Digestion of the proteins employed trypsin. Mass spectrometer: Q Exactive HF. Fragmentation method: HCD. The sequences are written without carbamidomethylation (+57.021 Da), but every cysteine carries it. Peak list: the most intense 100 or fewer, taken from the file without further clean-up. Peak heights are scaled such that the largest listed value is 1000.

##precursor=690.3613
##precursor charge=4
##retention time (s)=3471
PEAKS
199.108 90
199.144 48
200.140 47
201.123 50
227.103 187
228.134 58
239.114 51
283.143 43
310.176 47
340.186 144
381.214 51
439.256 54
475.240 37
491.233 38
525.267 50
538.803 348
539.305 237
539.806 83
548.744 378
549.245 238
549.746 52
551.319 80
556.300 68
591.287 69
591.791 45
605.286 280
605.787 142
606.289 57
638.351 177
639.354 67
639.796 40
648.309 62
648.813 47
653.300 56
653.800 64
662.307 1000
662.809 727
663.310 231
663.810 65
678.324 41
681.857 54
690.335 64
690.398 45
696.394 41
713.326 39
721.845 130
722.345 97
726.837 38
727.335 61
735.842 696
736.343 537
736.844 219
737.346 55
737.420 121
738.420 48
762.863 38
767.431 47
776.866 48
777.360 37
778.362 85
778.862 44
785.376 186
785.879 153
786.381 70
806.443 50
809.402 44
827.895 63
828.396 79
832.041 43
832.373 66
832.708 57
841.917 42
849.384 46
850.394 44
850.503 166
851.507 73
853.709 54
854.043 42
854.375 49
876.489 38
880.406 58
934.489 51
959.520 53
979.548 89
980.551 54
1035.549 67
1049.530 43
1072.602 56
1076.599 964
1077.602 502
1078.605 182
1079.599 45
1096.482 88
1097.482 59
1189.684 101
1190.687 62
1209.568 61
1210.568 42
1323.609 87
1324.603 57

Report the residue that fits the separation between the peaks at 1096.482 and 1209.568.
Gap 113.086: leucine or isoleucine (L/I), residue mass 113.084.

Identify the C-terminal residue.
The residue is lysine (K).

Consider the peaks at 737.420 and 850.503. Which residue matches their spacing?
The spacing comes out at 113.083. That corresponds to leucine or isoleucine (L/I), residue mass 113.084.

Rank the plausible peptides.
THVHGQGYTDLNFVIPELVSGIAYK, confident

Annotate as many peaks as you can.
310.176: y2; 381.214: y3; 551.319: y5; 638.351: y6; 737.420: y7; 850.503: y8; 979.548: y9; 1076.599: y10; 538.803: y10++; 1189.684: y11; 239.114: b2; 475.240: b4; 880.406: b8; 491.233: b9++; 1096.482: b10; 548.744: b10++; 1209.568: b11; 605.286: b11++; 1323.609: b12; 662.307: b12++; 735.842: b13++; 785.376: b14++; 841.917: b15++; 653.300: b12-H2O++; 653.800: b12-NH3++; 726.837: b13-H2O++; 727.335: b13-NH3++; 776.866: b14-NH3++; 199.108: internal-PE-CO; 200.140: internal-LN-CO; 227.103: internal-PE; 228.134: internal-LN; 340.186: internal-IPE; 439.256: internal-VIPE; 539.305: y10++ isotope; 539.806: y10++ 2nd isotope; 549.245: b10++ isotope; 549.746: b10++ 2nd isotope; 605.787: b11++ isotope; 606.289: b11++ 2nd isotope; 639.354: y6 isotope; 662.809: b12++ isotope; 663.310: b12++ 2nd isotope; 663.810: b12++ 3rd isotope; 736.343: b13++ isotope; 736.844: b13++ 2nd isotope; 737.346: b13++ 3rd isotope; 738.420: y7 isotope; 785.879: b14++ isotope; 786.381: b14++ 2nd isotope; 851.507: y8 isotope; 980.551: y9 isotope; 1077.602: y10 isotope; 1078.605: y10 2nd isotope; 1097.482: b10 isotope; 1190.687: y11 isotope; 1210.568: b11 isotope; 1324.603: b12 isotope